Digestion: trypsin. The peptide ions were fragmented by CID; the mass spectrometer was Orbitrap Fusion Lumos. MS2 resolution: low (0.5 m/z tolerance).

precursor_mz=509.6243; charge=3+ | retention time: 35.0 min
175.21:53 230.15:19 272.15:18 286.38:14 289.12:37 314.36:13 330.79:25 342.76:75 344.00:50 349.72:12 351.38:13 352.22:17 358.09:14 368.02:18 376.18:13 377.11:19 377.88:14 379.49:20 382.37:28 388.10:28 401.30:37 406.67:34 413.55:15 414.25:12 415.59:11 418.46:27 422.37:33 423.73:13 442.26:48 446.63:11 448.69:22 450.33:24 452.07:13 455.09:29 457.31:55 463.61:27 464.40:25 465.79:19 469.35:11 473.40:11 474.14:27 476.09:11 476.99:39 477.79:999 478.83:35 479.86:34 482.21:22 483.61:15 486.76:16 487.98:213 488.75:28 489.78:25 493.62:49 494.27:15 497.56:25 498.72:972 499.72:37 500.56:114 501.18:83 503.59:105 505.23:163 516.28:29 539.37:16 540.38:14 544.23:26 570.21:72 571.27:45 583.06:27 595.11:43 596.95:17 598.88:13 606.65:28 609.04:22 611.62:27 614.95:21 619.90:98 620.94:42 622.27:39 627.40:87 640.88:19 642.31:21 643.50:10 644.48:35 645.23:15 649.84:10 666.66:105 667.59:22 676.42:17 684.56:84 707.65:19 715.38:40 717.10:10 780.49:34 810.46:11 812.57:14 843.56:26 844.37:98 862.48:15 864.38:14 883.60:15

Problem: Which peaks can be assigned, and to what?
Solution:
175.21: y_1 +R
289.12: y_2 +N
516.28: y_4 +QV
644.48: y_5 +Q
715.38: y_6 +A
843.56: y_7 +Q
422.37: y_7^2
500.56: b_3 +(+229.16)-AQA
684.56: b_5 +AL
619.90: b_10^2
627.40: y_5-NH3
666.66: b_5-H2O
667.59: b_5-H2O iso1

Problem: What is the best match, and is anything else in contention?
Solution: {"(+229.16)-AQAALQAQQVNR": "very high"}

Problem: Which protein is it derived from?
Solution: Transcription initiation factor TFIID subunit 6 (TAF6, P49848), residues 468 to 479.